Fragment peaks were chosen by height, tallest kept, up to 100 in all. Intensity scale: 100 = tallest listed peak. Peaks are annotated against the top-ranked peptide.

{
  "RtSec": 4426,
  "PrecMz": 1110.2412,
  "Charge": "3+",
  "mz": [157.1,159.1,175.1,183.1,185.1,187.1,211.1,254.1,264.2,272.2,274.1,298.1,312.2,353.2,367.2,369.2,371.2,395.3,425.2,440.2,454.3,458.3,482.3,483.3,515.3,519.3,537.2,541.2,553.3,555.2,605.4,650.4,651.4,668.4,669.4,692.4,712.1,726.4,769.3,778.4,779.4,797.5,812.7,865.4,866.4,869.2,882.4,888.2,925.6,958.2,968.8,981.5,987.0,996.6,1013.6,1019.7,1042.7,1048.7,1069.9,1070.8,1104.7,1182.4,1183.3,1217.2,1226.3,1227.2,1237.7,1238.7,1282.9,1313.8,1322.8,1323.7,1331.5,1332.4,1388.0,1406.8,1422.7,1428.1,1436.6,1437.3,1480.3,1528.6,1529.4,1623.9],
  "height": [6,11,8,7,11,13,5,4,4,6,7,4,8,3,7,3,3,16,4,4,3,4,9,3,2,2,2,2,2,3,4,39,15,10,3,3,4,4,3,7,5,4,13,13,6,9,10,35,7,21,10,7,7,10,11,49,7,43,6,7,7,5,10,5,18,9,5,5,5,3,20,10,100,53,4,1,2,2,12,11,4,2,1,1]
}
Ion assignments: 1331.5: y24^2 | 1019.7: y28^3 | 1048.7: y29^3 | 650.4: y5 | 888.2: b18-H2O^2 or y24^3 | 958.2: y26^3 | 1226.3: y22^2 | 651.4: y5 iso1 | 812.7: y14^2 | 187.1: b2 | 865.4: y7 | 1436.6: y26^2 | 159.1: a2 | 996.6: y8 | 668.4: b7 | 968.8: y17^2 | 869.2: y15^2 | 312.2: y2 | 175.1: y1 | 274.1: b3 | 778.4: y6 | 866.4: y7 iso1 | 1282.9: y23^2 | 1237.7: y10 | 1217.2: y22-H2O^2 | 712.1: y12^2 | 458.3: b5 | 1388.0: y25^2 | 440.2: b5-H2O | 425.2: y3 | 669.4: b7 iso1 | 371.2: b4 | 353.2: b4-H2O | 1422.7: y12 | 537.2: b6-H2O | 1528.6: y28^2 | 553.3: y4 | 1623.9: y14
Sequences that fit:
  SVSPSPLPLSSNNIAQISNGQQLMSQPQLHR - 0.99
Modified residues: none
Theoretical neutral mass: 3327.6994 Da
Intensity explained: 61%
Cleavages seen: 21 of 30
Source protein: Kinesin-like protein KIF23 (Kif23, E9Q5G3)
Order not fixed by the main ion series: S1-V2, S10-I14, A15-Q16, S18-N19, G20-Q21, Q22-L23

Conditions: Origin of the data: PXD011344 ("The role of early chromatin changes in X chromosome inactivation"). organism=Mus musculus. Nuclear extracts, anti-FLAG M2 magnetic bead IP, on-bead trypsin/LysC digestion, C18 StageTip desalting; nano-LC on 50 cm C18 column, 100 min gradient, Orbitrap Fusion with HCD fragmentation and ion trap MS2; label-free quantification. The sample: strain: TX1072 female embryonic stem cell line or derived clone; material: embryonic stem cell nuclear extract; extract: anti-FLAG immunoprecipitation, on-bead digest. The sample was digested using trypsin. Spectra were recorded on Orbitrap Fusion using HCD fragmentation. Low-resolution MS/MS; allow 0.5 m/z on fragment masses.